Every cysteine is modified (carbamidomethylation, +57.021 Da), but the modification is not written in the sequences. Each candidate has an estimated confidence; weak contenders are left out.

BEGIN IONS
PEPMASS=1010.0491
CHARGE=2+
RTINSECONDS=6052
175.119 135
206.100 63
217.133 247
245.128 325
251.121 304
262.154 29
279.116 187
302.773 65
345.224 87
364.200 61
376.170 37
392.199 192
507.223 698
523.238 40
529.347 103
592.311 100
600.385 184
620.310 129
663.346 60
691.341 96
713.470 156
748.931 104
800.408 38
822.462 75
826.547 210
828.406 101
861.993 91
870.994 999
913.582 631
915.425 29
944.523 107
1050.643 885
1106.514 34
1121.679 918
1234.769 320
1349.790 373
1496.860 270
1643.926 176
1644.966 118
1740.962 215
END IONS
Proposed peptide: MFPFFDIAHSLLAALAVR
Probability correct: 99%
Modifications: none
Precursor error: +1.2 ppm
Intensity explained: 93%
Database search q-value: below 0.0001
Protein's organism: Drosophila melanogaster
Observed mass: 2018.084 Da
Assignments:
ion	m/z
y(1)	175.119
int(FP-CO)	217.133
int(FP)	245.128
a(2)	251.121
b(2)	279.116
y(3)	345.224
b(3)	376.170
int(FPF)	392.199
int(PFFD)	507.223
b(4)	523.238
y(5)	529.347
y(6)	600.385
int(PFFDI)	620.310
int(PFFDIA)	691.341
y(7)	713.470
y(14)++	748.931
y(15)++	822.462
y(8)	826.547
y(16)-H2O++	861.993
y(16)++	870.994
y(9)	913.582
y(17)++	944.523
y(10)	1050.643
b(9)	1106.514
y(11)	1121.679
y(12)	1234.769
y(13)	1349.790
y(14)	1496.860
y(15)	1643.926
y(16)	1740.962

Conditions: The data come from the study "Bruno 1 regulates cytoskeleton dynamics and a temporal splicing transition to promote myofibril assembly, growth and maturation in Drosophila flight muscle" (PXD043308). The sample comes from Drosophila melanogaster. Sample details: material: flight muscle. Proteolytic enzyme: trypsin. Which instrument and fragmentation? Q Exactive HF and HCD.